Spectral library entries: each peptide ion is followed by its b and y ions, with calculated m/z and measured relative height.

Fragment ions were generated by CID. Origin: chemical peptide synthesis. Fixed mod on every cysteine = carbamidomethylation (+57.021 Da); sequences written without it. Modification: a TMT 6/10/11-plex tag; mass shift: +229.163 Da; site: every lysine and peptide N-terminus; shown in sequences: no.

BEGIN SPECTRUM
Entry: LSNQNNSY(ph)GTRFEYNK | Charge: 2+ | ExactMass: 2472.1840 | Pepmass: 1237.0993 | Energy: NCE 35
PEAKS
1. 343.254|4 b1+
2. 376.276|28 y1+
3. 430.286|9 b2+
4. 490.319|16 y2+
5. 544.329|27 b3+
6. 653.382|100 y3+
7. 672.388|21 b4+
8. 782.425|21 y4+
9. 786.431|44 b5+
10. 787.366|5 y10++
11. 844.388|3 y11++
12. 846.391|2 b12++
13. 900.474|60 b6+
14. 901.409|27 y12++
15. 910.912|17 b13++
16. 929.493|68 y5+
17. 965.438|7 y13++
18. 987.506|29 b7+
19. 992.444|12 b14++
20. 1022.460|12 y14++
21. 1049.465|56 b15++
22. 1065.976|93 y15++
23. 1085.594|41 y6+
24. 1186.642|26 y7+
25. 1243.663|36 y8+
26. 1287.557|5 b9+
27. 1388.604|16 b10+
28. 1486.693|2 y9+
29. 1544.706|19 b11+
30. 1573.725|27 y10+
31. 1687.768|18 y11+
32. 1691.774|14 b12+
33. 1801.811|15 y12+
34. 1820.817|52 b13+
35. 1983.880|11 b14+
END SPECTRUM

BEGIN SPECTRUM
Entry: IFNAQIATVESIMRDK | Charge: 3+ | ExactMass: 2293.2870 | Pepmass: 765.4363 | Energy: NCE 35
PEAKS
1. 343.254|6 b1+
2. 376.276|12 y1+
3. 489.784|5 y6++
4. 490.323|5 b2+
5. 491.303|2 y2+
6. 554.305|1 y7++
7. 604.366|6 b3+
8. 647.404|2 y3+
9. 654.363|5 y9++
10. 675.403|100 b4+
11. 689.882|2 y10++
12. 746.424|67 y11++
13. 778.444|1 y4+
14. 803.461|6 b5+
15. 810.453|3 y12++
16. 845.972|5 y13++
17. 902.993|4 y14++
18. 916.545|4 b6+
19. 960.017|17 b15++
20. 976.527|16 y15++
21. 978.560|2 y6+
22. 987.582|1 b7+
23. 1088.630|1 b8+
24. 1107.603|2 y7+
25. 1187.699|2 b9+
26. 1316.741|2 b10+
27. 1378.756|1 y10+
END SPECTRUM

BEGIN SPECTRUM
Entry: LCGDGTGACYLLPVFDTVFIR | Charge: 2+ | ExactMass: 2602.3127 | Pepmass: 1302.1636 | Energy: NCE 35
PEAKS
1. 435.271|2 y3+
2. 503.285|6 b2+
3. 560.306|2 b3+
4. 603.848|2 y10++
5. 635.388|48 y5+
6. 675.333|81 b4+
7. 732.355|8 b5+
8. 750.414|4 y6+
9. 833.402|7 b6+
10. 885.966|1 y15++
11. 890.424|7 b7+
12. 897.483|11 y7+
13. 961.461|8 b8+
14. 965.001|2 y17++
15. 996.551|5 y8+
16. 1022.514|1 y18++
17. 1051.025|1 y19++
18. 1093.604|100 y9+
19. 1121.492|8 b9+
20. 1206.688|29 y10+
21. 1284.555|27 b10+
22. 1319.772|13 y11+
23. 1397.639|40 b11+
24. 1482.836|12 y12+
25. 1510.723|91 b12+
26. 1642.866|13 y13+
27. 1706.844|5 b14+
28. 1713.903|3 y14+
29. 1770.925|12 y15+
30. 1853.913|3 b15+
31. 1871.972|6 y16+
32. 1928.994|55 y17+
33. 1968.940|30 b16+
END SPECTRUM

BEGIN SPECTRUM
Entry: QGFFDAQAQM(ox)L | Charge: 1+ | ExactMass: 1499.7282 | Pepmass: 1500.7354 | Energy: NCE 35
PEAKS
1. 562.319|10 b3+
2. 677.329|1 y6+
3. 709.387|14 b4+
4. 824.414|100 b5+
5. 895.451|29 b6+
6. 1023.510|82 b7+
7. 1094.547|43 b8+
8. 1143.514|2 y10+
9. 1222.605|80 b9+
10. 1369.641|17 b10+
END SPECTRUM

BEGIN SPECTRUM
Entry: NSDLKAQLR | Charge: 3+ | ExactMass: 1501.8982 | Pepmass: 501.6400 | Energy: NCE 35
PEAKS
1. 175.119|16 y1+
2. 288.203|4 y2+
3. 344.213|5 b1+
4. 416.262|5 y3+
5. 422.782|3 y5++
6. 431.245|3 b2+
7. 479.324|100 y6++
8. 487.299|11 y4+
9. 508.811|20 b5++
10. 536.837|3 y7++
11. 544.329|20 b6++
12. 546.272|66 b3+
13. 580.353|10 y8++
14. 608.359|42 b7++
15. 659.356|8 b4+
16. 664.901|38 b8++
17. 844.557|6 y5+
END SPECTRUM

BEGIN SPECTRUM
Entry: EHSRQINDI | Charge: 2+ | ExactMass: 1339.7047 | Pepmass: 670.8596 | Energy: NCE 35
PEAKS
1. 359.213|5 b1+
2. 370.206|1 b4++
3. 434.235|3 b5++
4. 490.777|4 b6++
5. 496.272|2 b2+
6. 547.799|6 b7++
7. 583.304|2 b3+
8. 605.312|100 b8++
9. 739.405|2 b4+
10. 845.448|2 y7+
11. 982.506|6 y8+
END SPECTRUM

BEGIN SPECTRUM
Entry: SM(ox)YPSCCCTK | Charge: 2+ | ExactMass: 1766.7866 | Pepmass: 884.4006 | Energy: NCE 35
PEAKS
1. 317.202|10 b1+
2. 376.276|10 y1+
3. 464.238|12 b2+
4. 477.323|5 y2+
5. 571.254|11 y7++
6. 627.301|28 b3+
7. 637.354|10 y3+
8. 652.785|6 y8++
9. 724.354|1 b4+
10. 726.303|2 y9++
11. 797.385|13 y4+
12. 811.386|6 b5+
13. 957.415|9 y5+
14. 971.416|4 b6+
15. 1044.447|6 y6+
16. 1131.447|3 b7+
17. 1141.500|100 y7+
18. 1291.478|2 b8+
19. 1304.563|19 y8+
20. 1392.525|3 b9+
21. 1451.599|4 y9+
END SPECTRUM

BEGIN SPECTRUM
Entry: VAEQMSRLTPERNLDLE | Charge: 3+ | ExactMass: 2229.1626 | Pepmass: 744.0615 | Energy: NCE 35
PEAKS
1. 329.239|2 b1+
2. 400.276|2 b2+
3. 516.279|5 b7++
4. 529.318|6 b3+
5. 543.775|3 y9++
6. 572.821|3 b8++
7. 600.317|2 y10++
8. 603.298|1 y5+
9. 623.345|7 b9++
10. 657.377|100 b4+
11. 671.871|3 b10++
12. 678.367|2 y11++
13. 721.884|20 y12++
14. 736.392|2 b11++
15. 759.400|4 y6+
16. 787.404|1 y13++
17. 788.417|4 b5+
18. 814.443|2 b12++
19. 851.433|8 y14++
20. 871.464|3 b13++
21. 875.449|2 b6+
22. 915.954|2 y15++
23. 928.007|2 b14++
24. 951.473|7 y16++
25. 985.495|7 y8+
26. 1042.062|1 b16++
27. 1086.543|2 y9+
28. 1199.627|2 y10+
END SPECTRUM

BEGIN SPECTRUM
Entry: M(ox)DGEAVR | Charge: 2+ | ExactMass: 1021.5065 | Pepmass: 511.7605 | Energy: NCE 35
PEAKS
1. 175.119|25 y1+
2. 274.187|2 y2+
3. 345.224|51 y3+
4. 377.206|7 b1+
5. 474.267|4 y4+
6. 492.233|65 b2+
7. 531.289|100 y5+
8. 549.254|1 b3+
9. 646.315|10 y6+
10. 678.297|37 b4+
11. 749.334|19 b5+
12. 848.402|34 b6+
END SPECTRUM

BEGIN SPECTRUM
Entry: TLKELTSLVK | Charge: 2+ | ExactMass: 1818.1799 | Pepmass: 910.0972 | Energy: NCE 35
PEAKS
1. 331.218|7 b1+
2. 376.276|100 y1+
3. 444.302|11 b2+
4. 475.344|24 y2+
5. 572.871|7 b6++
6. 588.428|16 y3+
7. 616.387|22 b7++
8. 672.929|27 b8++
9. 675.460|36 y4+
10. 688.450|22 y8++
11. 722.463|33 b9++
12. 744.992|33 y9++
13. 776.508|31 y5+
14. 801.560|31 b3+
15. 889.592|58 y6+
16. 930.602|33 b4+
17. 1018.635|29 y7+
18. 1043.687|24 b5+
19. 1144.734|22 b6+
20. 1231.766|13 b7+
21. 1344.850|20 b8+
22. 1375.892|13 y8+
23. 1443.919|73 b9+
24. 1488.977|7 y9+
END SPECTRUM

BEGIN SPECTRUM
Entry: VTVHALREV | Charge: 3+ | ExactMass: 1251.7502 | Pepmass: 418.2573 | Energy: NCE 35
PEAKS
1. 329.239|1 b1+
2. 333.710|93 b4++
3. 362.709|62 y6++
4. 369.229|30 b5++
5. 403.230|14 y3+
6. 412.243|14 y7++
7. 430.286|13 b2+
8. 503.822|3 b7++
9. 516.314|37 y4+
10. 529.355|87 b3+
11. 568.343|5 b8++
12. 587.351|100 y5+
13. 666.414|1 b4+
14. 724.410|4 y6+
END SPECTRUM

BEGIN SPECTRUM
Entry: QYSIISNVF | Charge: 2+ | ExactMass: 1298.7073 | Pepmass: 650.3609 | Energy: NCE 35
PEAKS
1. 466.230|29 y4+
2. 579.314|29 y5+
3. 721.408|43 b4+
4. 834.492|100 b5+
5. 921.524|14 b6+
6. 1035.567|43 b7+
END SPECTRUM

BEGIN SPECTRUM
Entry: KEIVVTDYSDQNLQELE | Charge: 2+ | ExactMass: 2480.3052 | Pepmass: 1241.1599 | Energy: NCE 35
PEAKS
1. 518.246|2 y4+
2. 587.428|12 b1+
3. 631.330|1 y5+
4. 703.918|6 b8++
5. 716.471|24 b2+
6. 745.373|1 y6+
7. 747.434|3 b9++
8. 804.948|51 b10++
9. 829.555|27 b3+
10. 868.977|18 b11++
11. 873.431|4 y7+
12. 925.999|48 b12++
13. 928.623|52 b4+
14. 982.541|46 b13++
15. 1027.692|47 b5+
16. 1046.570|47 b14++
17. 1075.490|2 y9+
18. 1111.091|86 b15++
19. 1128.739|16 b6+
20. 1167.633|100 b16++
21. 1243.766|30 b7+
22. 1406.830|22 b8+
23. 1454.628|2 y12+
24. 1493.862|11 b9+
25. 1553.697|1 y13+
26. 1608.889|44 b10+
27. 1736.947|12 b11+
28. 1850.990|9 b12+
29. 1964.074|12 b13+
END SPECTRUM